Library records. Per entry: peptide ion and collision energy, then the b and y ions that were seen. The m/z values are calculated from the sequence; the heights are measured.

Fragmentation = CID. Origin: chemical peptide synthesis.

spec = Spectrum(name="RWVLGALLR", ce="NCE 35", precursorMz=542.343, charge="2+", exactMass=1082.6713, peaks=[(175.119, 55, "y1"), (236.666, 2, "y4²⁺"), (288.203, 18, "y2"), (342.203, 8, "b6²⁺"), (343.188, 6, "b2"), (371.253, 2, "y7²⁺"), (398.745, 11, "b7²⁺"), (401.287, 8, "y3"), (442.256, 9, "b3"), (455.287, 10, "b8²⁺"), (464.292, 41, "y8²⁺"), (472.324, 8, "y4"), (529.346, 31, "y5"), (555.340, 10, "b4"), (612.362, 12, "b5"), (642.430, 31, "y6"), (683.399, 40, "b6"), (741.498, 44, "y7"), (796.483, 96, "b7"), (909.567, 84, "b8"), (927.577, 100, "y8")])

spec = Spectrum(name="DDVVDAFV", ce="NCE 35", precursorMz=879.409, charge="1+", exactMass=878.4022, peaks=[(265.155, 5, "y2"), (330.130, 7, "b3"), (336.192, 3, "y3"), (429.198, 56, "b4"), (451.219, 14, "y4"), (544.225, 12, "b5"), (550.287, 3, "y5"), (615.262, 79, "b6"), (649.356, 60, "y6"), (762.330, 100, "b7"), (764.383, 35, "y7")])

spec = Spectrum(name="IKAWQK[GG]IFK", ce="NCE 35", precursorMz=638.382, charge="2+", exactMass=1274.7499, peaks=[(242.186, 12, "b2"), (294.181, 12, "y2"), (313.223, 5, "b3"), (407.265, 7, "y3"), (482.274, 1, "y6²⁺"), (491.795, 3, "b7²⁺"), (499.303, 4, "b4"), (517.793, 5, "y7²⁺"), (565.329, 8, "b8²⁺"), (581.840, 61, "y8²⁺"), (627.361, 7, "b5"), (649.403, 10, "y4"), (777.462, 19, "y5"), (869.499, 8, "b6"), (963.541, 27, "y6"), (982.583, 20, "b7"), (1034.578, 100, "y7"), (1129.652, 19, "b8")])

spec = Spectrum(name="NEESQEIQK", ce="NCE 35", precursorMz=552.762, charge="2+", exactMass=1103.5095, peaks=[(244.093, 35, "b2"), (259.153, 6, "y4²⁺"), (275.171, 20, "y2"), (323.182, 2, "y5²⁺"), (373.135, 29, "b3"), (388.255, 14, "y3"), (431.219, 6, "y7²⁺"), (460.167, 17, "b4"), (495.741, 8, "y8²⁺"), (517.298, 29, "y4"), (588.226, 6, "b5"), (645.357, 14, "y5"), (717.269, 9, "b6"), (732.389, 58, "y6"), (830.353, 11, "b7"), (861.431, 100, "y7"), (958.411, 24, "b8")])